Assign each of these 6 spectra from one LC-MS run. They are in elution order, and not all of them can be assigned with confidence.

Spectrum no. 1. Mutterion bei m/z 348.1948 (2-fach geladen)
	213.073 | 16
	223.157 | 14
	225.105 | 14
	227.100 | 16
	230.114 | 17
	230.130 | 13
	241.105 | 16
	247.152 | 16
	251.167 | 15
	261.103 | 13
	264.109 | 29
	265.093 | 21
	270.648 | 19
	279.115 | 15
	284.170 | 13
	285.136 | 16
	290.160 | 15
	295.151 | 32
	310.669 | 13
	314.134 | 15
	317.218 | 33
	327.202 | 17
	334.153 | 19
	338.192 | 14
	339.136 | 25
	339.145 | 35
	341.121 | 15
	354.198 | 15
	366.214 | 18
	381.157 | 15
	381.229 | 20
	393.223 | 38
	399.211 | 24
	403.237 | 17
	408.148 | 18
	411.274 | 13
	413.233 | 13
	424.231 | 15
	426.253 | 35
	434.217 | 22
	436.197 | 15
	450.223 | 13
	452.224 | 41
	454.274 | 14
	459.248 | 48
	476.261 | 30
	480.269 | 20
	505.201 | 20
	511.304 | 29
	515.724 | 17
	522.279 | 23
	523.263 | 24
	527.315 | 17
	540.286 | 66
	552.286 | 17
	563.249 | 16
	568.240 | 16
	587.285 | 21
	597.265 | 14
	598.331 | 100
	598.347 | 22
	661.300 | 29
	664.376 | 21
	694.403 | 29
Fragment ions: no assignments
Ranked matches: no peptide assigned

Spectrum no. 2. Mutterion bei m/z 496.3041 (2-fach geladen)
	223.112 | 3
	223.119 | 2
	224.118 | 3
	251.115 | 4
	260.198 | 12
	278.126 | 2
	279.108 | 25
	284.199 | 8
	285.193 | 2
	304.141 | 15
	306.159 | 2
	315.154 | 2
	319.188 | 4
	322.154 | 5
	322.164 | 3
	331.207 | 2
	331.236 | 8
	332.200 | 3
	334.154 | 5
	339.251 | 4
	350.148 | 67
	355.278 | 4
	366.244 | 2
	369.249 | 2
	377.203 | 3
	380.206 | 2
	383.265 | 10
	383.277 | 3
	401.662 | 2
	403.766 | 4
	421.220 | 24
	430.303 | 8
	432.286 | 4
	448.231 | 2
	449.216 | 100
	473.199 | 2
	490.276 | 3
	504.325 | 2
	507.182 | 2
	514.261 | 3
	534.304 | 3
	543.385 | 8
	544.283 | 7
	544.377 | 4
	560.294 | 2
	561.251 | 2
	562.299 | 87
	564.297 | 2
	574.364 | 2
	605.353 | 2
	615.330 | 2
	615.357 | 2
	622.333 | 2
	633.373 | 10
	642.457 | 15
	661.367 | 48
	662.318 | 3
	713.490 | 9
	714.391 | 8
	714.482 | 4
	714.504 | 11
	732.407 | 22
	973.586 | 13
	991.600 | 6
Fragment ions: no assignments
Ranked matches: no peptide assigned

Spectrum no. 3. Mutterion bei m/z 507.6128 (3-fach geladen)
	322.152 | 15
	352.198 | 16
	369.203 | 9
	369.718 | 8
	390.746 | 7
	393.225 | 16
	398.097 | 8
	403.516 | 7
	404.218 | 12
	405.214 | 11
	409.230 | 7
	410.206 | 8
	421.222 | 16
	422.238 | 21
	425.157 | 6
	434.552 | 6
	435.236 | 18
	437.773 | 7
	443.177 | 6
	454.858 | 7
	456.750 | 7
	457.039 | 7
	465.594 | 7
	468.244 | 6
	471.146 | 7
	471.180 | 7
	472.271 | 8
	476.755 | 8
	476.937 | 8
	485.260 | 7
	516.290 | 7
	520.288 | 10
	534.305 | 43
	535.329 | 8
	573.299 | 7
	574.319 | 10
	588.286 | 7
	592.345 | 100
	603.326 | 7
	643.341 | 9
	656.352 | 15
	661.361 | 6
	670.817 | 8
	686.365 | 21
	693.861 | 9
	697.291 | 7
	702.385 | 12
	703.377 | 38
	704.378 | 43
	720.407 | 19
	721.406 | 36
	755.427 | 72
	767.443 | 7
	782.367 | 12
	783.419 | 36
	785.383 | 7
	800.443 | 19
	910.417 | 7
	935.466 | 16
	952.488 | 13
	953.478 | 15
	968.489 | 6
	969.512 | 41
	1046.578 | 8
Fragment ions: y(5) = 603.326; y(6) +T = 704.378; b(6) = 661.361; b(7) 2+ +R = 409.230; y(6)-H2O = 686.365; b(6)-H2O = 643.341; b(7)-NH3 = 800.443
Ranked matches:
  LDFSVVRTWVGNK - 25%

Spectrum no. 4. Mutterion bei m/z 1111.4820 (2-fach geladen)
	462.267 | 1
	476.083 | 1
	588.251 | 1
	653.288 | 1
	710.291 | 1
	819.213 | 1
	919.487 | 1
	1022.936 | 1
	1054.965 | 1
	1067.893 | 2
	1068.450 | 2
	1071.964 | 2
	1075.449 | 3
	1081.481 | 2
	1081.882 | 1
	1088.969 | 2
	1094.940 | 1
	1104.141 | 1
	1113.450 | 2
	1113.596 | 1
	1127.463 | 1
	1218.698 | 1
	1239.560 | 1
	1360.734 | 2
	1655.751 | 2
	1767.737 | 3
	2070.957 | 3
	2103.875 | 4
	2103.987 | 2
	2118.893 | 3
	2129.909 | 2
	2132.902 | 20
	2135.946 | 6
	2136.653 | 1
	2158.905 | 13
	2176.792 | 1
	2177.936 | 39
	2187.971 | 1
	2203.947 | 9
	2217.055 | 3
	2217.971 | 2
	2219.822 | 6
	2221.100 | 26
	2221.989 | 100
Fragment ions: no assignments
Ranked matches: unassigned

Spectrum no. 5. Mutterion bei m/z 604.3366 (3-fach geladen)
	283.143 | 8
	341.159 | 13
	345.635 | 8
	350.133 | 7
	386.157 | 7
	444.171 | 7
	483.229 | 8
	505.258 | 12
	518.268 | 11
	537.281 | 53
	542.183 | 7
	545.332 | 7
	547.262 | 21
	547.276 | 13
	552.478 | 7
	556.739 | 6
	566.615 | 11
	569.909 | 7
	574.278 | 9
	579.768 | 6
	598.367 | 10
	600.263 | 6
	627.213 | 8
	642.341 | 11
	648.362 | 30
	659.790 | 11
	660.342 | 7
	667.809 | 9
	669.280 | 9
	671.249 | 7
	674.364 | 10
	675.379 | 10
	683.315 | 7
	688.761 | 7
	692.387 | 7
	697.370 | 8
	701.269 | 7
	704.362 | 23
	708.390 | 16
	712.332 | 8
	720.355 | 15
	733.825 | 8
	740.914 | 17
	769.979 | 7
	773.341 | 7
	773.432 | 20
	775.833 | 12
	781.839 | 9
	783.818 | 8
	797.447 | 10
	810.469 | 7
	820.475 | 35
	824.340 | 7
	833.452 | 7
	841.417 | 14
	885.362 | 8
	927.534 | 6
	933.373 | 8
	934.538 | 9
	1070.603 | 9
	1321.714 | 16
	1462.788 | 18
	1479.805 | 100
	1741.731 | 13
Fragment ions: no assignments
Ranked matches: unknown

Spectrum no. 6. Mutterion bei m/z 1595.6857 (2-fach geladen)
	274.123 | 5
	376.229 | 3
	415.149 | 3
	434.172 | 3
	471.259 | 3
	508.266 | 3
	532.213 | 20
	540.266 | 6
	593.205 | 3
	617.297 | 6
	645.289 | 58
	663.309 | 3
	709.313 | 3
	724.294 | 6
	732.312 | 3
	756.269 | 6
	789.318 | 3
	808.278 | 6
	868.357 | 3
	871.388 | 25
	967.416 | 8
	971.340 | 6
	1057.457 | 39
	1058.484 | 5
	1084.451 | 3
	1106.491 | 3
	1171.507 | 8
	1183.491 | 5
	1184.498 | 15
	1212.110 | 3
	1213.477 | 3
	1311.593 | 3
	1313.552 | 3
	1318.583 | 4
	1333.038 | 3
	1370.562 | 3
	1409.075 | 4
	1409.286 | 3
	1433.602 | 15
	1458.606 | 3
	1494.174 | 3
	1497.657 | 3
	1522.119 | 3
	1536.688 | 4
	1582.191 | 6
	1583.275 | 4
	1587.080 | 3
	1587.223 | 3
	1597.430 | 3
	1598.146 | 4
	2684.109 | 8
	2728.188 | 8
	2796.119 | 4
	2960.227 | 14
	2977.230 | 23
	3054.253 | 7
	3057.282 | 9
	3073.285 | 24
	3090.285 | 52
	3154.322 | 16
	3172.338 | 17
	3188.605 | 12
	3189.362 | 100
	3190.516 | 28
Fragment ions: no assignments
Ranked matches: none found

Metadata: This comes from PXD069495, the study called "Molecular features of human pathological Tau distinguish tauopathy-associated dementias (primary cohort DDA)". Origin (species): Homo sapiens. Sample conditions: material: cerebral cortex; clinical group: chronic traumatic encephalopathy; extract: sarkosyl-insoluble fraction. Digestion of the proteins employed trypsin. Instrument | timsTOF Pro.